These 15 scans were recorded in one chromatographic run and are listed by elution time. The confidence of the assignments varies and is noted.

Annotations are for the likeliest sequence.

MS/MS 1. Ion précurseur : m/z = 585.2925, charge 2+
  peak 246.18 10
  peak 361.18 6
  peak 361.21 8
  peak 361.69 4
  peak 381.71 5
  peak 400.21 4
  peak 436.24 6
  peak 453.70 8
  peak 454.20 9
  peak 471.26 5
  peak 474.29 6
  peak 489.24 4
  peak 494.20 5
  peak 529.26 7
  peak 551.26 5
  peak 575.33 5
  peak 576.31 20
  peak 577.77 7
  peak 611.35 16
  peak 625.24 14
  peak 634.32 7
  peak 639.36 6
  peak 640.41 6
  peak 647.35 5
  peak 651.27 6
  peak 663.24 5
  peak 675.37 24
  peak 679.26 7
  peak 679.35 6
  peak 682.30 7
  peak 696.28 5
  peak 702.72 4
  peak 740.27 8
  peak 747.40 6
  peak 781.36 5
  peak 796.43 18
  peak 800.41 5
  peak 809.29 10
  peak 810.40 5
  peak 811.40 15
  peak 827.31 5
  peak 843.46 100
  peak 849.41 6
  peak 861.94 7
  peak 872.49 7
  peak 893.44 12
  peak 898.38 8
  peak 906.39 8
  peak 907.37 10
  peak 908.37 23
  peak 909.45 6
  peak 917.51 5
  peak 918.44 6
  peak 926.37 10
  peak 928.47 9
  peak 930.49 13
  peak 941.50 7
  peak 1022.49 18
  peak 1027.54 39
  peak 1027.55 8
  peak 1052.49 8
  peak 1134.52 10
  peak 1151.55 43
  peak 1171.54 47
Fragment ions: {"y7+": 796.43, "y5+": 611.35, "y2+": 246.18, "b8-NH3+": 907.37, "b8-NH3++": 454.20, "b8-H2O++": 453.70, "b8-H2O+": 906.39, "y3+": 361.21, "b6-NH3+": 679.26, "y4+": 474.29, "y8-H2O+": 909.45, "b6+": 696.28, "y6-NH3++": 361.69}
Peptide call: QNMGQHLDVK
Estimated probability: 0.99
Next best: none
Mods: none
Formula: C48H80N16O16S
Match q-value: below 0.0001
Order taken from the database: Q1-M3, G4-Q5, V9-K10

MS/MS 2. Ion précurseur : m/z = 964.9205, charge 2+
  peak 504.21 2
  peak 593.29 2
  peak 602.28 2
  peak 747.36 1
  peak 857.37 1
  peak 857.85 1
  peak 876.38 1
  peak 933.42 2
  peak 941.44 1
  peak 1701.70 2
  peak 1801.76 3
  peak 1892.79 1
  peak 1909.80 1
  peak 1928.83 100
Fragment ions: {"precursor+": 1928.83, "y16+": 1701.70, "b5+": 504.21, "y7+": 747.36}
Peptide call: GAVM(+15.99)EQGTSSSMTAESSPR
Estimated probability: 0.55
Next best: GAVMEQGTSSSM(+15.99)TAESSPR (0.05); something unlisted (0.40)
Same sequence; the site is what is uncertain.

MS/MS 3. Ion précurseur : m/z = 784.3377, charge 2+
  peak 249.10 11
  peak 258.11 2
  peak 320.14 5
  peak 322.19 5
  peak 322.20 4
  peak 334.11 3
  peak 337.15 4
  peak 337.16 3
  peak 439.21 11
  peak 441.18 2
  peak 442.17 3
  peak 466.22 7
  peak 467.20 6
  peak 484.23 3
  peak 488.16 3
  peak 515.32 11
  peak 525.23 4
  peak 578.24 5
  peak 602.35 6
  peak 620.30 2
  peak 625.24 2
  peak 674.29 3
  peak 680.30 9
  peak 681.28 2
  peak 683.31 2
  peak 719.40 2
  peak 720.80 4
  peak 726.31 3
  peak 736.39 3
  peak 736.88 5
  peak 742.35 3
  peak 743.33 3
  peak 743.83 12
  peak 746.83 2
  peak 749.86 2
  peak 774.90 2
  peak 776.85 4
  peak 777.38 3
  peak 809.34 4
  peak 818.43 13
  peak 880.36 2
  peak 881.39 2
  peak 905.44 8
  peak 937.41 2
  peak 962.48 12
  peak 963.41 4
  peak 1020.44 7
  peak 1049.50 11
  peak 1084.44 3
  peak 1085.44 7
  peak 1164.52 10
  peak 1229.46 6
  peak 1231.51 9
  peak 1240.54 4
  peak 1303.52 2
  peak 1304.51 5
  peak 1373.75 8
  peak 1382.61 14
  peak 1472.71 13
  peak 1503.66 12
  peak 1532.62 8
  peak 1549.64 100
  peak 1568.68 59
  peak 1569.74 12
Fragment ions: {"b2-NH3+": 249.10, "y10+": 1231.51, "y5+": 680.30, "y9-CH4SO+": 1020.44, "b4-H2O+": 466.22, "b4-NH3+": 467.20, "b11-NH3+": 1229.46, "b3-NH3+": 320.14, "y2+": 322.19, "y8-CH4SO+": 963.41, "y6+": 809.34, "b4+": 484.23, "y9+": 1084.44, "b3+": 337.16, "y7+": 880.36}
Peptide call: QHAFGM(+15.99)AENEDFR
Estimated probability: 0.90
Next best: none
Mods: oxidation on M6
Formula: C66H94N20O23S
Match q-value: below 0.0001
Order taken from the database: Q1-A3, G5-M6, N9-D11, F12-R13

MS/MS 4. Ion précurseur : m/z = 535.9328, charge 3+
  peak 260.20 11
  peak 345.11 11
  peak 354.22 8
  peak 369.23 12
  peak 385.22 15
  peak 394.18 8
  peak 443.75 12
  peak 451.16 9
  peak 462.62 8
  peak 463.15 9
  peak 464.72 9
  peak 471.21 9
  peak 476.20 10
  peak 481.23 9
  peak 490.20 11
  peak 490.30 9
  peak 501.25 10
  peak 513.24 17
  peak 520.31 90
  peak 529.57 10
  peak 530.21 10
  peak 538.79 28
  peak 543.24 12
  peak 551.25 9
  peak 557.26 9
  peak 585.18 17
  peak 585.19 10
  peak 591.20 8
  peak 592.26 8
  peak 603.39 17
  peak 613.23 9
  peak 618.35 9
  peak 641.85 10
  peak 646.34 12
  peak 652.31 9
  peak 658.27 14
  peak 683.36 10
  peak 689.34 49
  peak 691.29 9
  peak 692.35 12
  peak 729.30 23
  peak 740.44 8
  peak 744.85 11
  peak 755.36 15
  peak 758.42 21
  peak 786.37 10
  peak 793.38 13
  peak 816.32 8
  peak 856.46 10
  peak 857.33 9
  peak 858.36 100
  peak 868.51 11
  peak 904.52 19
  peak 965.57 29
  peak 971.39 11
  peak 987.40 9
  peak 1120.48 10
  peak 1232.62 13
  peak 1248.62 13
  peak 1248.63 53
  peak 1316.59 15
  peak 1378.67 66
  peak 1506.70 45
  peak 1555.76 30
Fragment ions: {"y4+": 520.31, "y12++": 689.34, "y13+": 1506.70, "y9++": 538.79, "y7+": 904.52, "y11+": 1248.62, "y7-H2O++": 443.75, "int. GDGD": 345.11, "y13-H2O++": 744.85, "b5+": 530.21, "b11++": 592.26}
Peptide call: VEEGDGDIRDPYLK
Estimated probability: 0.99
Next best: none
Mods: none
Formula: C69H108N18O26
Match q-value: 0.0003
Order taken from the database: G4-D5, G6-D7, I8-D10, Y12-K14

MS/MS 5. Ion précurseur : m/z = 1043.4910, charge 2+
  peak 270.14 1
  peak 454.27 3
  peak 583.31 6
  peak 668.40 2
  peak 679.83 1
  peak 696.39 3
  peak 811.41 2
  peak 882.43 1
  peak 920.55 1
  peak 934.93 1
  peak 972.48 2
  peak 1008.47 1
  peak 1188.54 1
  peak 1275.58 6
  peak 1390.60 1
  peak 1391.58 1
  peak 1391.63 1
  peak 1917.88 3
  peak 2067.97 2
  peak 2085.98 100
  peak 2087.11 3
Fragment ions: {"precursor+": 2085.98, "y11+": 1275.58, "b6+": 583.31, "b5+": 454.27, "b7+": 696.39, "y17+": 1917.88, "b8+": 811.41, "y8+": 972.48, "b3+": 270.14, "y12+": 1390.60, "y10+": 1188.54}
Peptide call: APTLAELDSSESEEETLHK
Estimated probability: 0.90
Next best: none
Mods: none
Formula: C87H140N22O37
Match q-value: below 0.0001
Order taken from the database: A1-P2, L4-A5, S10-E11, S12-K19

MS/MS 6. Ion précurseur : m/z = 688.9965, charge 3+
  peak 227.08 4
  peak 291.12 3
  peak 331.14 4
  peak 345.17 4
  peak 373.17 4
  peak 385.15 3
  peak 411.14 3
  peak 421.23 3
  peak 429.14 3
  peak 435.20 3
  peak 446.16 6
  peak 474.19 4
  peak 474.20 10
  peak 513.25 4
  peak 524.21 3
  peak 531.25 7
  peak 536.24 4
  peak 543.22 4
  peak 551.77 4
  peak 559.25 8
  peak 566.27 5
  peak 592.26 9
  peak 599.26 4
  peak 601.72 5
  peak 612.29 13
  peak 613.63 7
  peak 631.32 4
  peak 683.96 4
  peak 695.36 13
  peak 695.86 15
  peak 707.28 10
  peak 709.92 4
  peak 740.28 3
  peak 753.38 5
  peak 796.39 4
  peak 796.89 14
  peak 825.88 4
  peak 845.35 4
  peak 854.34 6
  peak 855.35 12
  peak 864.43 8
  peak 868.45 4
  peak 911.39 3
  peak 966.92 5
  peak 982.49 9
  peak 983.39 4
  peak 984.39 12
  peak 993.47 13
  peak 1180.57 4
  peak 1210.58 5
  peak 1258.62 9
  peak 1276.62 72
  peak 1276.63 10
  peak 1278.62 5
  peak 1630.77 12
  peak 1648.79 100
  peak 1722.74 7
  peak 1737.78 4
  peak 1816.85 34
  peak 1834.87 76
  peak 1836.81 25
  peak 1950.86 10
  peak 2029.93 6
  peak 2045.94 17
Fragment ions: {"y15+": 1648.79, "y16+": 1834.87, "y16-H2O+": 1816.85, "y12++ isotope": 695.86, "y16+++": 612.29, "y8+": 993.47, "y12++": 695.36, "y15-H2O+": 1630.77, "b4+": 474.20, "y11+": 1276.63, "y11-H2O+": 1258.62, "y7+": 864.43, "int. GSDL": 373.17, "y14++": 796.39, "b5-H2O+": 543.22, "int. WGS": 331.14}
Peptide call: TEWGSDLPSVESHLENHK
Estimated probability: 0.90
Next best: none
Mods: none
Formula: C89H133N25O32
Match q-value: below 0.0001
Order taken from the database: T1-E2, S5-D6, P8-V10, S12-K18

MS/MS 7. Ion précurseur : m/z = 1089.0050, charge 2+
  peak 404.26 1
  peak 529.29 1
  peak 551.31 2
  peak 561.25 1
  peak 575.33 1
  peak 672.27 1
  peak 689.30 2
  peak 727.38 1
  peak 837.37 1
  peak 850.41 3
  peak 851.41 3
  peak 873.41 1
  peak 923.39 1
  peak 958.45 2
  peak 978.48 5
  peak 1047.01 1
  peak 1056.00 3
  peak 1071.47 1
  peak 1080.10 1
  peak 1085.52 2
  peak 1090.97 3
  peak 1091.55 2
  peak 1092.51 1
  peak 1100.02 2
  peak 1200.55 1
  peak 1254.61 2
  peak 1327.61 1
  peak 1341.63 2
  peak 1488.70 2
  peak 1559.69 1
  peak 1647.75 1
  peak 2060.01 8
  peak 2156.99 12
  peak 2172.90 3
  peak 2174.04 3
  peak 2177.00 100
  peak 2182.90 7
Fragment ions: {"precursor+": 2177.00, "y9+": 978.48, "y8+": 850.41, "y13+": 1488.70, "y17++": 958.45, "b7+": 689.30, "y11+": 1254.61, "y10+": 1091.55, "y12+": 1341.63, "b12+": 1327.61, "b9+": 923.39, "b6+": 561.25, "y4+": 404.26, "b7-NH3+": 672.27}
Peptide call: FGGQGNQFSYIQSGC(+71.04)QSGIK
Estimated probability: 0.90
Next best: none
Mods: propionamide on C15
Formula: C94H141N27O31S
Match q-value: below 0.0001
Order taken from the database: F1-G3, Q4-N6, S13-Q16, S17-K20

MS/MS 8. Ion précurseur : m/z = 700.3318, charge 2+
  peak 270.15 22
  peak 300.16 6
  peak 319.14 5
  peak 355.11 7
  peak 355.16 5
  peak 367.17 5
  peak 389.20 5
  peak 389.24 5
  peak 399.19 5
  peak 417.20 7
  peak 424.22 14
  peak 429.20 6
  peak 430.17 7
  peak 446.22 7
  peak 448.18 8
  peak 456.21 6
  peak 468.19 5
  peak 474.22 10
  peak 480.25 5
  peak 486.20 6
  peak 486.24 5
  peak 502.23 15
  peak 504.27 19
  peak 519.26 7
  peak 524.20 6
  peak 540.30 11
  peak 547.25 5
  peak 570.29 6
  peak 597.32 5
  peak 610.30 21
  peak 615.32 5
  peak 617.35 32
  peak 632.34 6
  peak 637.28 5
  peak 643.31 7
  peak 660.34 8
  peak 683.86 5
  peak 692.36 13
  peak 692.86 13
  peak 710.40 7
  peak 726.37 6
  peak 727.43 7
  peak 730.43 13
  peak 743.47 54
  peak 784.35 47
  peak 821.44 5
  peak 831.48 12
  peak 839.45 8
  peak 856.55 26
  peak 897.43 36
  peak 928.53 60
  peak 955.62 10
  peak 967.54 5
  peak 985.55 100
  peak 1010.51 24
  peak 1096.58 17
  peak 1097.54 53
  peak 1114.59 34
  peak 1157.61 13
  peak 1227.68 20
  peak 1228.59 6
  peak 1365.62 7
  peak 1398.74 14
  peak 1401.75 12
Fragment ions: {"y8+": 1097.54, "y5+": 784.35, "y6+": 897.43, "y7+": 1010.51, "y4+": 610.30, "y3+": 424.22, "int. C(+71.04)WY": 524.20, "b5-NH3+": 486.20, "y9+": 1228.59, "int. IC(+71.04)WY": 637.28}
Peptide call: GNMSLIC(+71.04)WYNK
Estimated probability: 0.99
Next best: none
Mods: propionamide on C7
Formula: C62H94N16O17S2
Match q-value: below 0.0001
Order taken from the database: G1-N2, Y9-K11

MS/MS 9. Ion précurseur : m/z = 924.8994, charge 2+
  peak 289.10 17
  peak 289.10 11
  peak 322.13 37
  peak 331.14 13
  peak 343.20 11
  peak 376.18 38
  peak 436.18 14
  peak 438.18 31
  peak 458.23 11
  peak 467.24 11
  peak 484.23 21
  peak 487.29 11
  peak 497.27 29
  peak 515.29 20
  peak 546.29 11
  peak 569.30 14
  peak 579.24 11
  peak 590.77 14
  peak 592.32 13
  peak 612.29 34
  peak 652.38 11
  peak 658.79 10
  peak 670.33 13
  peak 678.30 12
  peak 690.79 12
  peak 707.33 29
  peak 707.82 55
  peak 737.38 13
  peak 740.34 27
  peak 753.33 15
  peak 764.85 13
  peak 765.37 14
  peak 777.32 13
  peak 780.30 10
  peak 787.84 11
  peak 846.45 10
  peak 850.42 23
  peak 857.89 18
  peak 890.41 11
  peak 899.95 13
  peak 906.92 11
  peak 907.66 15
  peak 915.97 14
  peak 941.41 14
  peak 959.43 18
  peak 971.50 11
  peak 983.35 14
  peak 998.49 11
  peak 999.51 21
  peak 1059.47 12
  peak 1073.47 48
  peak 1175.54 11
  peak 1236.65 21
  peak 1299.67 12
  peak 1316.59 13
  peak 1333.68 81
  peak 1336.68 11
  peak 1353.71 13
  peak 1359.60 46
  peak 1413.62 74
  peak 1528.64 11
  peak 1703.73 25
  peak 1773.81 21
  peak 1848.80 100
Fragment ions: {"precursor+": 1848.80, "y12+": 1413.62, "y9+": 1073.47, "b2+": 322.13, "y5+": 612.29, "y12++": 707.33, "y6+": 740.34, "y3+": 484.23, "y8-NH3+": 941.41, "y11+": 1316.59, "y11++": 658.79}
Peptide call: FC(+71.04)NPGWDAFQGAC(+71.04)YK
Estimated probability: 0.99
Next best: none
Mods: propionamide on C2 and propionamide on C13
Formula: C84H113N21O23S2
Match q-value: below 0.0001
Order taken from the database: F1-C2, G5-W6, D7-F9, G11-A12, C13-K15

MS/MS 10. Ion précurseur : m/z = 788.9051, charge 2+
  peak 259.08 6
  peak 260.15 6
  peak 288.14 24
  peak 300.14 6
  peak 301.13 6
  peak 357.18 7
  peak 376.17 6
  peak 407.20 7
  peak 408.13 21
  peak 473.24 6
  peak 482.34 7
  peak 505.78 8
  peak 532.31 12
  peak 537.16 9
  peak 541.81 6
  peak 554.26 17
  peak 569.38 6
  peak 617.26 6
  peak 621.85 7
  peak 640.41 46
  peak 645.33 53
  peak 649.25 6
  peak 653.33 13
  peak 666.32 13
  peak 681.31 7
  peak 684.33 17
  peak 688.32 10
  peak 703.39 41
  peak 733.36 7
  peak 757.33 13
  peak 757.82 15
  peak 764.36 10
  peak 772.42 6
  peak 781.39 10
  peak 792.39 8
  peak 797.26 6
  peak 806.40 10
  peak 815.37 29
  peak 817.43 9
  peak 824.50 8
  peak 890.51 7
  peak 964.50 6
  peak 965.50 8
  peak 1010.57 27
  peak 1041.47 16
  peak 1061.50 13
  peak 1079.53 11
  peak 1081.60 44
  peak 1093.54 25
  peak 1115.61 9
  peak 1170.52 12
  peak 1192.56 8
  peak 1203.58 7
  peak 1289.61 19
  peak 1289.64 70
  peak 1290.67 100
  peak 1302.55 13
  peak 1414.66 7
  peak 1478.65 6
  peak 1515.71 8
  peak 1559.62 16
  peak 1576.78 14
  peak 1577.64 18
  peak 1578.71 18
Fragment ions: {"y11+": 1289.64, "y11++": 645.33, "y6+": 703.39, "y9+": 1093.54, "b2+": 288.14, "int. PVEFNP": 684.33, "y7+": 817.43, "y8+ isotope": 965.50, "y8+": 964.50, "int. PVEF": 473.24}
Peptide call: IC(+71.04)PVEFNPNFVAR
Estimated probability: 0.90
Next best: none
Mods: propionamide on C2
Formula: C72H109N19O19S
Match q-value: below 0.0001
Order taken from the database: I1-C2, P3-V4, P8-R13

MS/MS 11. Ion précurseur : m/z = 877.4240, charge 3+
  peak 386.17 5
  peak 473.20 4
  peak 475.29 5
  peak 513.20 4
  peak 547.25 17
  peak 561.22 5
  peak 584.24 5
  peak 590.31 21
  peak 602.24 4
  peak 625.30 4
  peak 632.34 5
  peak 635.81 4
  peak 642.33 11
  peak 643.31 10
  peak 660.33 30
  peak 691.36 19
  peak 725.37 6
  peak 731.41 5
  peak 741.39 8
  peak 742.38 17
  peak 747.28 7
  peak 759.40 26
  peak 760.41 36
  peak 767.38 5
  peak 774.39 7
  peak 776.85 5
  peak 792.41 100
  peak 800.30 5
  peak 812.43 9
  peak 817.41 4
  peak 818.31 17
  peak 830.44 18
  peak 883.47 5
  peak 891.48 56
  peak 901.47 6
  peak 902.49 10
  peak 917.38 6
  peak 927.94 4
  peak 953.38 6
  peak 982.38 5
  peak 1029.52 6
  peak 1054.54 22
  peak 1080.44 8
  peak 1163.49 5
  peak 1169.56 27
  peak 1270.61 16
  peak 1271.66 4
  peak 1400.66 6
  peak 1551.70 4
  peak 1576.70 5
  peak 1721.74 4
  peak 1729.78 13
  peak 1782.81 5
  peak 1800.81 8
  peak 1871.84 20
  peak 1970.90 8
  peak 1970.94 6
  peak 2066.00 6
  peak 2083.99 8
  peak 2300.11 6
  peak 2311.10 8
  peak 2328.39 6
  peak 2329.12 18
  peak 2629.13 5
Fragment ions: {"y7+": 792.41, "y8+": 891.48, "b6+": 660.33, "y10+": 1169.56, "b7+": 759.40, "y9+": 1054.54, "y5+": 590.31, "y17+": 1871.84, "y6+": 691.36, "b8+": 830.44, "b5+": 547.25, "b7-NH3+": 742.38, "y11+": 1270.61, "y15+": 1729.78, "b6-H2O+": 642.33, "b6-NH3+": 643.31, "b8-H2O+": 812.43, "y21-NH3+": 2311.10, "y16+": 1800.81, "y18+": 1970.90, "y19+": 2083.99, "b7-H2O+": 741.39, "y7-H2O+": 774.39, "y19-H2O+": 2066.00, "b9+": 901.47, "b10+": 1029.52, "b15+": 1576.70, "a7+": 731.41, "y16-H2O+": 1782.81, "b9-H2O+": 883.47, "y4+": 475.29, "int. AAQD": 386.17, "a6+": 632.34, "b16-H2O+": 1721.74, "y11++": 635.81}
Peptide call: TSNPFLVAAQDSETDYVTTDNLTK
Estimated probability: 0.99
Next best: none
Mods: none
Formula: C113H176N28O44
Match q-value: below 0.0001
Order taken from the database: T1-F5, D11-E13, N21-K24

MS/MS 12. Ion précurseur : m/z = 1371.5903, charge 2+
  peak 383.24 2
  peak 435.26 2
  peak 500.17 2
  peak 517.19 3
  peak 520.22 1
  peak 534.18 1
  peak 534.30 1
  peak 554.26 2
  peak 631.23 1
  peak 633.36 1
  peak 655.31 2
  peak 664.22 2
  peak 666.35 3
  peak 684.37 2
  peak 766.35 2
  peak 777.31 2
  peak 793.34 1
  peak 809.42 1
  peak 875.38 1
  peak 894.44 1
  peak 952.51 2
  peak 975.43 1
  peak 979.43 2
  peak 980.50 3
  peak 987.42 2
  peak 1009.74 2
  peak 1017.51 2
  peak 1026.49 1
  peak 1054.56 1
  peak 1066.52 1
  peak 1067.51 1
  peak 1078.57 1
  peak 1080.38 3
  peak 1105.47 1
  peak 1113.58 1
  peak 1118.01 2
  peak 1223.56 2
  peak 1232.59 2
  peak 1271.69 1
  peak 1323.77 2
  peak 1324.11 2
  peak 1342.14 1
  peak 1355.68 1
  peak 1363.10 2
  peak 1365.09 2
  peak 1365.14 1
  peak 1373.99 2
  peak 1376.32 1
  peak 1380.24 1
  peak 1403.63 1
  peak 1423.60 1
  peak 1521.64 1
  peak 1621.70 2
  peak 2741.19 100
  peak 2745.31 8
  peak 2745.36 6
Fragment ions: {"b5+": 517.19, "precursor-NH3++": 1363.10, "b15-NH3+": 1621.70, "b5-NH3+": 500.17, "b9+": 979.43, "b14-H2O+": 1521.64, "b7+": 793.34, "y8+": 975.43, "b8-NH3+": 875.38}
Peptide call: QSDGEYLVSGWSETVEFC(+71.04)TGDYAK
Estimated probability: 0.60
Next best: something unlisted (0.40)

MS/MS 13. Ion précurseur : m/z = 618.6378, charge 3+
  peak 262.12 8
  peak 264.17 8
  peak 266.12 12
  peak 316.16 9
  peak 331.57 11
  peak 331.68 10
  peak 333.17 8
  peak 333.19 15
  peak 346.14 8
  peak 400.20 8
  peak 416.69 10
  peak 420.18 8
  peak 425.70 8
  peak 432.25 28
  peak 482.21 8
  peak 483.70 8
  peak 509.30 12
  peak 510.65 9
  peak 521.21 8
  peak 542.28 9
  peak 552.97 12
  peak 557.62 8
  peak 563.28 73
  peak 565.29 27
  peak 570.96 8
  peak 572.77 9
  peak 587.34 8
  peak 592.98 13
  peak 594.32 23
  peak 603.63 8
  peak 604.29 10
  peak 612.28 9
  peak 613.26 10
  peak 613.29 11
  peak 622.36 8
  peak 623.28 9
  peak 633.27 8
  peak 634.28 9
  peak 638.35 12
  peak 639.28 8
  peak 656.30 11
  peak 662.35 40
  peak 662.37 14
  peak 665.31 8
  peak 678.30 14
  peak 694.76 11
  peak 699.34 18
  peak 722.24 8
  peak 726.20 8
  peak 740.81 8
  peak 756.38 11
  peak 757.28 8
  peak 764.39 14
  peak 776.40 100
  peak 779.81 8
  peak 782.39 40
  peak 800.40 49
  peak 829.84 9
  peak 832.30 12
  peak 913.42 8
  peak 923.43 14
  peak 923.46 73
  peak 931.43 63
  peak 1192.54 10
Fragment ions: {"y7+": 776.40, "y5+": 563.28, "y8+": 923.46, "b8+": 931.43, "b7+": 800.40, "b7-H2O+": 782.39, "y6+": 662.35, "y4+": 432.25, "b6+": 699.34, "y11-H2O++": 656.30, "y6++": 331.68, "b10+": 1192.54, "int. MVD": 346.14, "y11++": 665.31, "b8-H2O+": 913.42}
Peptide call: VPQSIC(+71.04)TMFNVMVDAK
Estimated probability: 0.99
Next best: none
Mods: propionamide on C6
Formula: C80H132N20O24S3
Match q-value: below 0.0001
Order taken from the database: V1-I5, V13-K16

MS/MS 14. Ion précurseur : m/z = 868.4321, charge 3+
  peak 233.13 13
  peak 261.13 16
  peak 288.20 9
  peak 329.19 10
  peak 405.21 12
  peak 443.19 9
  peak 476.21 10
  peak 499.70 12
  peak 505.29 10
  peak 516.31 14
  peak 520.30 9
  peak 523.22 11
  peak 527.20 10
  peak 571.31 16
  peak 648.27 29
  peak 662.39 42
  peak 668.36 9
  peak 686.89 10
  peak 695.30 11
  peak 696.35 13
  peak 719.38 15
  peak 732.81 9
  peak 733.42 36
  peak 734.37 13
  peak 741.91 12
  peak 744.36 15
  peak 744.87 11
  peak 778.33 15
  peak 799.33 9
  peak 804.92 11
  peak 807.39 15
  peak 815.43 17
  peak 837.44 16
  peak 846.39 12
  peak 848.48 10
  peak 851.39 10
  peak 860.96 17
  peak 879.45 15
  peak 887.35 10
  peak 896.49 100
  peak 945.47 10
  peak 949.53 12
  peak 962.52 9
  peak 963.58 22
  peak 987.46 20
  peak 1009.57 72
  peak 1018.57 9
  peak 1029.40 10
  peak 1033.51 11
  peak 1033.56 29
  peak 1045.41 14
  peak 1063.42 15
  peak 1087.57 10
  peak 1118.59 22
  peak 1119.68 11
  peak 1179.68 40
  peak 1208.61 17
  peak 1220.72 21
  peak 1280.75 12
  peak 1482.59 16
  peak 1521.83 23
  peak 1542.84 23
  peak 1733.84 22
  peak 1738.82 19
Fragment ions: {"y8+": 896.49, "y9+": 1009.57, "y6+": 662.39, "y11+": 1179.68, "y7+": 733.42, "b6+": 648.27, "b10+": 1063.42, "y8-NH3+": 879.45, "b10-H2O+": 1045.41, "int. LYAG": 405.21, "y9++": 505.29, "b8-H2O+": 887.35}
Peptide call: TVDGM(+15.99)QQEGTPYTGILYAGIMLTK
Estimated probability: 0.90
Next best: none
Mods: oxidation on M5
Formula: C114H183N27O38S2
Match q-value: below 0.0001
Order taken from the database: T1-Q6, Q7-T10, P11-T13, G14-I15, G19-K24

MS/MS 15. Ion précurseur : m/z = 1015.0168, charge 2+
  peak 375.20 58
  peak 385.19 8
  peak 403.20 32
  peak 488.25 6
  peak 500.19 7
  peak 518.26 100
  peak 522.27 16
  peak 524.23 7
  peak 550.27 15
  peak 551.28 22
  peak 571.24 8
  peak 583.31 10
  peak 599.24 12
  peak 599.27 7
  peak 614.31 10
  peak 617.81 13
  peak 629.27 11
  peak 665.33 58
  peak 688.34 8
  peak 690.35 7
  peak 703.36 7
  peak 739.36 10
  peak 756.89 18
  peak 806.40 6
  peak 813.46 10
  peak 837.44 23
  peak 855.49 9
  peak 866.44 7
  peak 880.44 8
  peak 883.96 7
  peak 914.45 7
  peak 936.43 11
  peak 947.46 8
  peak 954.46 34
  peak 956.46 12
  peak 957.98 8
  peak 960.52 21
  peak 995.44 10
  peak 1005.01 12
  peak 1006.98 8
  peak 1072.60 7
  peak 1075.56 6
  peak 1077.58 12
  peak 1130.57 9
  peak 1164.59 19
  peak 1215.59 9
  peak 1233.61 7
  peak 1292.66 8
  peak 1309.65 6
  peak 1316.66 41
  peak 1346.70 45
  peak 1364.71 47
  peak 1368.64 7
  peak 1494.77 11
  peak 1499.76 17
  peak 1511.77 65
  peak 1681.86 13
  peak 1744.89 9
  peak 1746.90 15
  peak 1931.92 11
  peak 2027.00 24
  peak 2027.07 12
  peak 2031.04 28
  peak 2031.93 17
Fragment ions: {"y5+": 518.26, "b14+": 1511.77, "y6+": 665.33, "b13+": 1364.71, "b13-H2O+": 1346.70, "b9+": 954.46, "y4-H2O+": 403.20, "y9-H2O+": 960.52, "b11+": 1164.59, "b14-NH3+": 1494.77, "b9-H2O+": 936.43, "b7+": 739.36, "b12-H2O+": 1233.61, "y10+": 1075.56}
Peptide call: SPLPTNESQPLSLFPTGFP
Estimated probability: 0.90
Next best: none
Mods: none
Formula: C94H141N21O29
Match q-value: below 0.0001
Order taken from the database: S1-E7, S8-Q9, P10-L11, S12-L13, P15-P19

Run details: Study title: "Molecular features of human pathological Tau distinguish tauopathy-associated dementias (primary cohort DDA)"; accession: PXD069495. The sample is from Homo sapiens. Conditions of this sample: material: cerebral cortex; clinical group: chronic traumatic encephalopathy; extract: sarkosyl-insoluble fraction. Proteolysis was carried out with trypsin. MS/MS acquired on timsTOF Pro.